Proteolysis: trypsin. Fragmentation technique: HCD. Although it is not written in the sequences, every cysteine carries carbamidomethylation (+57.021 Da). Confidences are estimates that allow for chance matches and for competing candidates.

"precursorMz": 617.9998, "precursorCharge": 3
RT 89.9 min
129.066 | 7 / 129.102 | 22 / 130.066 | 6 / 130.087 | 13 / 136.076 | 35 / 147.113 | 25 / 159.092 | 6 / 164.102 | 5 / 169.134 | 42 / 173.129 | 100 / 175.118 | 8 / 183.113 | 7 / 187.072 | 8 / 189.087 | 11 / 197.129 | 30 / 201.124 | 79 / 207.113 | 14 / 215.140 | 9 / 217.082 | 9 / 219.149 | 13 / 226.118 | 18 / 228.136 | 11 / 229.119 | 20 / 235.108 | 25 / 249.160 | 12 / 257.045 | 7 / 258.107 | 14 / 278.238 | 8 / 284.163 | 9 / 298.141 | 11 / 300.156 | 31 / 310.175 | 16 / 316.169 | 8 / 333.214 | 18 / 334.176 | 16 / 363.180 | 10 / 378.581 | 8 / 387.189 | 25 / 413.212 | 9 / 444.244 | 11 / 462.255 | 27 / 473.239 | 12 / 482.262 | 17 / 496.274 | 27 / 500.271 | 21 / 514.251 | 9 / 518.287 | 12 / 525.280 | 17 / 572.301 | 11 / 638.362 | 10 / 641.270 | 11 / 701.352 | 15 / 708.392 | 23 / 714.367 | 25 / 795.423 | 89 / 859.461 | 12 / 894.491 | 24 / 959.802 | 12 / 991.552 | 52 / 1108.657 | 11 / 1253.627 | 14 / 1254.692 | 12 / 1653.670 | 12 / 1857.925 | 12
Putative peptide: TVADLVDFPVSFVESVK
Chance of being right: 99%
Elemental formula: C86H134N18O27
Calculated monoisotopic mass: 1850.9666 Da
Bonds covered: 11 of 16
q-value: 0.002
Neutral mass: 1850.978 Da
Order taken from the database: T1-V2, A3-D4, V6-D7, F12-V13, S15-V16
Annotation:
129.102 → y1-H2O
130.087 → y1-NH3
147.113 → y1
169.134 → int. PV-CO
173.129 → a2
183.113 → b2-H2O
187.072 → int. AD
189.087 → int. ES-CO
197.129 → int. PV
201.124 → b2
207.113 → int. SF-CO
217.082 → int. ES
229.119 → int. DL
235.108 → int. SF
300.156 → int. ADL
333.214 → y3
334.176 → int. VSF
387.189 → b4
444.244 → y4-H2O
462.255 → y4
482.262 → b5-H2O
496.274 → y9(2+)
500.271 → b5
708.392 → y6
714.367 → b7
795.423 → y7
894.491 → y8
991.552 → y9